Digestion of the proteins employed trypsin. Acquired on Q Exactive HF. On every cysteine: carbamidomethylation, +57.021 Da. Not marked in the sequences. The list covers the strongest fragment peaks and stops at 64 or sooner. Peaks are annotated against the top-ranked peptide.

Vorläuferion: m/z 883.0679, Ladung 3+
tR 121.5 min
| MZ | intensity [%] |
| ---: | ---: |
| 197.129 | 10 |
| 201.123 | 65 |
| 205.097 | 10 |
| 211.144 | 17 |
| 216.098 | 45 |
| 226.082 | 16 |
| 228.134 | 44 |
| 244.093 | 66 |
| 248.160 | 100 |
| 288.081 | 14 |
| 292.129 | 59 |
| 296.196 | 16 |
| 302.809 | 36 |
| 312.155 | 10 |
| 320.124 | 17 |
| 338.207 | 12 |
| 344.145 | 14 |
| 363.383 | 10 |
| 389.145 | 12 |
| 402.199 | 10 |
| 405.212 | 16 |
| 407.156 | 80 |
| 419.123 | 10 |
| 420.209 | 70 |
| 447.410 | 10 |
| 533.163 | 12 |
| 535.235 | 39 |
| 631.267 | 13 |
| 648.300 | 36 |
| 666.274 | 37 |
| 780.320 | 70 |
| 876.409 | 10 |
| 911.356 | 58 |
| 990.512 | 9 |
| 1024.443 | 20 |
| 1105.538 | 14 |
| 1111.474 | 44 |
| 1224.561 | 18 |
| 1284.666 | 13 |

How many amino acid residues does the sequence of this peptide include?
23 residues long.

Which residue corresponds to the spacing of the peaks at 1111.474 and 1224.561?
gap=113.087; residue=leucine or isoleucine (L/I); residue mass=113.084

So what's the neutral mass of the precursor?
(m/z − 1.00728) × 3 = 2646.182 Da.

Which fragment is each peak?
201.12  LS internal
205.10  GF internal
216.10  a2
226.08  b2-H2O
244.09  b2
248.16  y2
288.08  DDG internal
292.13  YQ internal
320.12  DGF internal
344.15  DID internal
389.15  b3-H2O
402.20  y4-H2O
405.21  YQL internal
407.16  b3
419.12  MDGD internal
420.21  y4
535.24  y5
631.27  b5-NH3
648.30  b5
666.27  y6
780.32  y7
876.41  b7
911.36  y8
1024.44  y9
1111.47  y10
1224.56  y11

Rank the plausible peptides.
NEYQLLDIDDGFLSLMNMDGDTK
Confidence: secure